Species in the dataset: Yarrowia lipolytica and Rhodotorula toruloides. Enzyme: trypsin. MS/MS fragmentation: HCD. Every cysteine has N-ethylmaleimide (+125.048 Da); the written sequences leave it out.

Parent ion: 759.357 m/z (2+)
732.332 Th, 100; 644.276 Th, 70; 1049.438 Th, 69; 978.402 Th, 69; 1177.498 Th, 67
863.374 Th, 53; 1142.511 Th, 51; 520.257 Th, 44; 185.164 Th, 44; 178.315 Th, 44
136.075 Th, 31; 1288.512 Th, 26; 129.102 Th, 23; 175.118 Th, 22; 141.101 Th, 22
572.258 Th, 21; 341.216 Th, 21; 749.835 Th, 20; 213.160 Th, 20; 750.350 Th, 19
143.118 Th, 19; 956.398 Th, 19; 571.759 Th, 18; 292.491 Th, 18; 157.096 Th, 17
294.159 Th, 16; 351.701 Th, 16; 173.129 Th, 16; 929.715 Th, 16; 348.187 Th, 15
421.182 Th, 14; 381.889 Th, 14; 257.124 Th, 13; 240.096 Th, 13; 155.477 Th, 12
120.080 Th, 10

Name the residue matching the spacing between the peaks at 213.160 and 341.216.
The gap is 128.056, which matches glutamine (Q), residue mass 128.059.

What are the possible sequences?
- IVQQADMPDVMDR, 99%

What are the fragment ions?
| m/z | ion |
|---|---|
| 175.118 | y1 |
| 185.164 | a2 |
| 213.160 | b2 |
| 257.124 | QQ internal |
| 341.216 | b3 |
| 421.182 | y3 |
| 520.257 | y4 |
| 644.276 | y11-18^2 |
| 732.332 | y6 |
| 750.350 | prec-18^2 |
| 863.374 | y7 |
| 978.402 | y8 |
| 1049.438 | y9 |
| 1177.498 | y10 |
| 1288.512 | y11-17 |